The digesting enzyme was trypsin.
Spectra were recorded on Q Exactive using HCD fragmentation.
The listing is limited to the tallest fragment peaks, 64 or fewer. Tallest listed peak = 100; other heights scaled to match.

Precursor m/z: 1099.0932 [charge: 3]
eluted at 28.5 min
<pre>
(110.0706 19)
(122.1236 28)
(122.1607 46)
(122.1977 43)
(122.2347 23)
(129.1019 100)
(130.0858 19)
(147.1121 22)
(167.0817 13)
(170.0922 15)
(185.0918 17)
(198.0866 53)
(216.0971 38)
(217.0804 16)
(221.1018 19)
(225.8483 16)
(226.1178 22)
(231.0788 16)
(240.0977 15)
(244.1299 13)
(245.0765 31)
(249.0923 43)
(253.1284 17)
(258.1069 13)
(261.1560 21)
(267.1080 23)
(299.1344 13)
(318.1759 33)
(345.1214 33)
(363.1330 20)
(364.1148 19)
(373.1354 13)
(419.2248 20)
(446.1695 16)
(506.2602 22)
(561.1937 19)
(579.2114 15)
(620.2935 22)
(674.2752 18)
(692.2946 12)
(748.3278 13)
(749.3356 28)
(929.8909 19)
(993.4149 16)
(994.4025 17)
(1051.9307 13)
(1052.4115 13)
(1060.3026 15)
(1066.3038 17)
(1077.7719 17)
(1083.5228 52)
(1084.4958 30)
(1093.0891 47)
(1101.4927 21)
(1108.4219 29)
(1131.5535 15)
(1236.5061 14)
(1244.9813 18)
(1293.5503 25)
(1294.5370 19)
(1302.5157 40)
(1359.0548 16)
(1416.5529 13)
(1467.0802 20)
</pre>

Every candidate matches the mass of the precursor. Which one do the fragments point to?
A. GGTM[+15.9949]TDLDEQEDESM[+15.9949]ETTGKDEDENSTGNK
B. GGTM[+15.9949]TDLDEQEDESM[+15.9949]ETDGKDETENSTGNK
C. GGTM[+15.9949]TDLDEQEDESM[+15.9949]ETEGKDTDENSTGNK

Option A: GGTM[+15.9949]TDLDEQEDESM[+15.9949]ETTGKDEDENSTGNK. Matched b and y ions: 23 for A, 20 for B and 21 for C.

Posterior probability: 99%
Marked peaks: y1-H2O = 129.10; y1-NH3 = 130.09; y1 = 147.11; b3-H2O = 198.09; b3 = 216.10; int TD = 217.08; int TM[+15.9949]-H2O = 231.08; int EQ-H2O = 240.10; y2-NH3 = 244.13; int DE = 245.08; int TM[+15.9949] = 249.09; int EQ = 258.11; y2 = 261.16; b4-CH4SO = 299.13; y3 = 318.18; b4-H2O = 345.12; b4 = 363.13; int M[+15.9949]TD = 364.11; int DEQ = 373.14; y4 = 419.22; b5-H2O = 446.17; y5 = 506.26; b6-H2O = 561.19; b6 = 579.21; y6 = 620.29; b7-H2O = 674.28; b7 = 692.29; y14++ = 748.33; y7 = 749.34; y17++ = 929.89; y9 = 993.41; y18++ = 994.40; y19++ = 1051.93; precursor-CH4SO+++ = 1077.77; precursor-H2O+++ = 1093.09; y10 = 1108.42; y22++ = 1244.98; y12 = 1293.55; y23++ = 1302.52; y24++ = 1359.05; y25++ = 1416.55; y26++ = 1467.08